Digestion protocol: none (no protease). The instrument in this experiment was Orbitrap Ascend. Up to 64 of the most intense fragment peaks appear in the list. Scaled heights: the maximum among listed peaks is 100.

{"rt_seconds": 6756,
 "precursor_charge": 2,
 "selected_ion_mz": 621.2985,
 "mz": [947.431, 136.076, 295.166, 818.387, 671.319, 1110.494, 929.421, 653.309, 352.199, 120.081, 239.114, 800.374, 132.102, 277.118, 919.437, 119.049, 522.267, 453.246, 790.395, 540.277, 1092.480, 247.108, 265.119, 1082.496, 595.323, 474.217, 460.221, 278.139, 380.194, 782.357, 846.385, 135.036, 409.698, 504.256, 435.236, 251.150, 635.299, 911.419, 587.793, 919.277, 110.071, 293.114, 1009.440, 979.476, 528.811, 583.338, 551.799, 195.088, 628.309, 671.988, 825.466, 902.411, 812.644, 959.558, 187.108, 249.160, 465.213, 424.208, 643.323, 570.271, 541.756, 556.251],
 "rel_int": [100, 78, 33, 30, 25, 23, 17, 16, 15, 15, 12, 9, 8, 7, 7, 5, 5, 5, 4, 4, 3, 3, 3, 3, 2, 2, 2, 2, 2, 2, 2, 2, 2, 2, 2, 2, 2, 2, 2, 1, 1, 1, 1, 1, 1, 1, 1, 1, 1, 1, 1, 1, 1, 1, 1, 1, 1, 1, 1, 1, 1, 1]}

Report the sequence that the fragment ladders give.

With a charge of 2+, the precursor at m/z 621.2985 amounts to 1240.582 Da as a neutral molecule.

y series (read from the C-terminus; start 19.018, water plus a proton):
y1 132.102: +113.084 = L/I
y2 295.166: +163.064 = Y
y3 424.208: +129.042 = E
End of the y ladder to MH+: 817.38 = residues not identified by this step

b ions, from the N-terminus, starting at a proton (1.007):
b2 239.114: +238.107 = a mass that would fit H + T
b3 352.199: +113.085 = L/I
b4 453.246: +101.047 = T
b5 540.277: +87.031 = S
b6 671.319: +131.042 = M
b7 818.387: +147.068 = F
b8 947.431: +129.044 = E
b9 1110.494: +163.063 = Y
Last b ion to MH+ minus water: 113.09 = L/I

Combined: [238.107 Da]LTSMFEYL. These steps give only the mass of each gap. L is written for L/I.

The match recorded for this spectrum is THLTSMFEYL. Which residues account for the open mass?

Gap 238.107 -> TH (238.107)
Total: 1240.580 Da calculated, 1240.582 Da from the precursor.

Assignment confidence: almost certain
Peak identities: y1 +L at 132.102, y2 +Y at 295.166, y3 +E at 424.208, b2 +TH at 239.114, b3 +L at 352.199, b4 +T at 453.246, b5 +S at 540.277, b6 +M at 671.319, b7 +F at 818.387, b7(2+) at 409.698, b8 +E at 947.431, b8(2+) at 474.217, b9 +Y at 1110.494, b4-18 at 435.236, b5-18 at 522.267, b6-18 at 653.309, b7-18 at 800.374, b8-18 at 929.421, b8-18(2+) at 465.213, b9-18 at 1092.480, a6 at 643.323, a7 at 790.395, a8 at 919.437, a9 at 1082.496, internal HL at 251.150, internal EY-28 at 265.119, internal FE at 277.118, internal EY at 293.114, Imm-H at 110.071, Imm-F at 120.081, Imm-Y at 136.076